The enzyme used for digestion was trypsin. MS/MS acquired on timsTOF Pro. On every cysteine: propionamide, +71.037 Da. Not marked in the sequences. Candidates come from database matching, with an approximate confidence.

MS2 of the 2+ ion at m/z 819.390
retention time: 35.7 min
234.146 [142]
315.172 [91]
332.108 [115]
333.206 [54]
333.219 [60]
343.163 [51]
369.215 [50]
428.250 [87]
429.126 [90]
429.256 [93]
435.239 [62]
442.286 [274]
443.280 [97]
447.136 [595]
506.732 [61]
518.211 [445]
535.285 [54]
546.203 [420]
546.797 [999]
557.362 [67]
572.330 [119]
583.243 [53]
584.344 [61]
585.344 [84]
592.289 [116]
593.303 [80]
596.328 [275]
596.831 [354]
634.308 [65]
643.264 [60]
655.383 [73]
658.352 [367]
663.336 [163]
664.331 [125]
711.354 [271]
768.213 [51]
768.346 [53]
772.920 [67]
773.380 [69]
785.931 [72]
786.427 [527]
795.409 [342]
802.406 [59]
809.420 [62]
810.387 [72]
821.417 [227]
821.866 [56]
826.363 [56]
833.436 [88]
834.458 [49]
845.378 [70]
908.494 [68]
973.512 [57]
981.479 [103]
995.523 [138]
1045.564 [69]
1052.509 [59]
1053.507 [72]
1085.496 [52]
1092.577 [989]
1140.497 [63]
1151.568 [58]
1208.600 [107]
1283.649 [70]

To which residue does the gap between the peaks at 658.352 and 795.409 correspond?
Spacing 137.057 -> histidine (H), residue mass 137.059.

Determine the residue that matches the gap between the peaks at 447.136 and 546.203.
The difference is 99.067, which corresponds to valine (V), residue mass 99.068.

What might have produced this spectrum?
  TDDDVPSLHSEPVAR (99%)

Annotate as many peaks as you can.
y10 2+ (546.797) | y10 (1092.577) | b4 (447.136) | a5 (518.211) | b5 (546.203) | y6 (658.352) | y11 2+ isotope (596.831) | y7 (795.409) | y11 2+ (596.328) | y13 2+ (711.354) | y9 (995.523) | b3 (332.108) | b4-H2O (429.126) | prec-H2O 2+ (810.387) | y8 (908.494) | b6 (643.264)
Looks chimeric with: KADIGVAM[+15.9949]GIAGSDVSK [z=2] - y2 (234.146) | b4 (428.250) | b6 (584.344) | y6 (592.289) | b8 (802.406) | y9 (833.436)